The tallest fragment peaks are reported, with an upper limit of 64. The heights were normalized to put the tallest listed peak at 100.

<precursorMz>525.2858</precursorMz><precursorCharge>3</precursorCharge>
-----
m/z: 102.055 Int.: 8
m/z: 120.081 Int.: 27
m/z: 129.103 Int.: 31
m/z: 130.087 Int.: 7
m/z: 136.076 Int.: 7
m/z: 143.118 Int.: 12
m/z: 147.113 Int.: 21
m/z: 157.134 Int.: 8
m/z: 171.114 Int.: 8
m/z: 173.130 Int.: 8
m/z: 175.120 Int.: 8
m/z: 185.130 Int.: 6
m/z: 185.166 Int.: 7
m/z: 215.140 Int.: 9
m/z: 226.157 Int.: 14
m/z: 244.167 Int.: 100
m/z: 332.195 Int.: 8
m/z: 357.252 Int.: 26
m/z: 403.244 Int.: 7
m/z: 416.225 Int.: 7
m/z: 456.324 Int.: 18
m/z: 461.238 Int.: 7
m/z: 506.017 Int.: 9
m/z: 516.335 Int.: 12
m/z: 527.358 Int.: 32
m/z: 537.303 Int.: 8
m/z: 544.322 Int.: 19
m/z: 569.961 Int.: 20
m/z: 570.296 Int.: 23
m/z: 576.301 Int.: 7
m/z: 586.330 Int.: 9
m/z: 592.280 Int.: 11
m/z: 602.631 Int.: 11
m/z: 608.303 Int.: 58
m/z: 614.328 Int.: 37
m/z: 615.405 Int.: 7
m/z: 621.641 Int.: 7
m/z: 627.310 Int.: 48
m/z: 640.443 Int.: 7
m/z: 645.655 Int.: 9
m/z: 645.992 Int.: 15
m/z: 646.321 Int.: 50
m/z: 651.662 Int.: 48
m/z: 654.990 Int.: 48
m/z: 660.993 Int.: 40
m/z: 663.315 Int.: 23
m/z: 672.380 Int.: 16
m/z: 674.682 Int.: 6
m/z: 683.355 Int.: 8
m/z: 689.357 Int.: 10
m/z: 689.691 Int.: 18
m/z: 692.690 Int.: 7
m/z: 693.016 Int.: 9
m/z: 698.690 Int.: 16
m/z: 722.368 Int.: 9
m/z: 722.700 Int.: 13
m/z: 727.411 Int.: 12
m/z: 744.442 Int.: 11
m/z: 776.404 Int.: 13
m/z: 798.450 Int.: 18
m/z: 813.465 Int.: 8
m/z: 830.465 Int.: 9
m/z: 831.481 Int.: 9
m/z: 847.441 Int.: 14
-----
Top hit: ARDATVIALAMEGQK 99%
Chemical formula: C66H116N20O22S | Calculated monoisotopic mass: 1572.8294 Da | Error: +3.9 ppm | Source protein: Glutamine--fructose-6-phosphate aminotransferase [isomerizing] (glmS, A0A1M6E4Q7) | Order not shown by the fragments: A1-V6, G13-Q14
Fragment ions:
102.055 E immonium
129.103 y1-H2O
130.087 y1-NH3
147.113 y1
332.195 y3
461.238 y4
586.330 a6
592.280 y5
614.328 b6
663.315 y6
727.411 b7
776.404 y7
798.450 b8
847.441 y8

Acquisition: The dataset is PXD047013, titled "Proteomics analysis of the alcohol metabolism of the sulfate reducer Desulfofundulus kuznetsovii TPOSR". Sample organism: Desulfofundulus sp. TPOSR. Experimental condition: strain: TPOSR (DSM 110707); genome: GCF_011393055.1; material: cells; treatment: lactate (20 mM) as electron donor; time: mid-exponential phase. The enzyme used for digestion was trypsin. Mass spectrometer Orbitrap Exploris 480, fragmentation HCD.